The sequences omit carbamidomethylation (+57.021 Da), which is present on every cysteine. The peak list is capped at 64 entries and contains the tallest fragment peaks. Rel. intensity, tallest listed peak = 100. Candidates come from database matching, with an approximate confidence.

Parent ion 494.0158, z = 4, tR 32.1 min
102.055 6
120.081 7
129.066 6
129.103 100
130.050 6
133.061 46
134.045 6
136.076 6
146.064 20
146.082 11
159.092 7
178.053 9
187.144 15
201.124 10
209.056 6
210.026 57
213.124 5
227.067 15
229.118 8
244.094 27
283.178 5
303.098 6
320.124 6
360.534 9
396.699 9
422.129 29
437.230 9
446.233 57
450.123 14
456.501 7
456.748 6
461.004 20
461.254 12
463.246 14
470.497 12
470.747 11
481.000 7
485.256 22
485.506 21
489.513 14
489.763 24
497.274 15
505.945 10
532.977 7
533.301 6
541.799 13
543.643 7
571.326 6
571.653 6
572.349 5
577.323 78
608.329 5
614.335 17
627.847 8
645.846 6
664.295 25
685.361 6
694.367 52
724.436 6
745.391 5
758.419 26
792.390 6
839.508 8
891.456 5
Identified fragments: y(1) (134.045) | y(2) (320.124) | y(5) (664.295) | y(6) (792.390) | y(6)++ (396.699) | y(7) (891.456) | y(7)++ (446.233) | y(11)++ (645.846) | y(12)++ (694.367) | y(12)+++ (463.246) | y(13)++ (758.419) | y(13)+++ (505.945) | y(14)+++ (543.643) | y(15)+++ (577.323) | b(2) (244.094) | b(10)++ (541.799) | y(7)-H2O++ (437.230) | y(10)-H2O++ (608.329) | y(12)-H2O++ (685.361) | b(2)-NH3 (227.067) | parent-H2O++++ (489.513) | parent-NH3++++ (489.763) | int(KPG) (283.178) | int(PGKVD) (497.274) | W immonium (159.092)
Match: DQTLKPGKVDVKTDKWD
Estimated confidence: 0.99
PTMs: none | Formula: C87H141N23O29 | Calculated mass: 1972.0266 Da | Mass error: +3.8 ppm | Cleavages seen: 10 of 16 | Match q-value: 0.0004 | Protein: Melanoma-derived growth regulatory protein (MIA, Q16674) | Protein positions: 111-127 | Neutral mass: 1972.034 Da | Order not shown by the fragments: D1-Q2, G7-D10, T13-K15

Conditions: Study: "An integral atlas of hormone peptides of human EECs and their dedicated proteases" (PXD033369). Organism: Homo sapiens. Sample conditions: genotype: wild type. The peptides were measured without protease digestion. Acquisition was done on Orbitrap Exploris 480.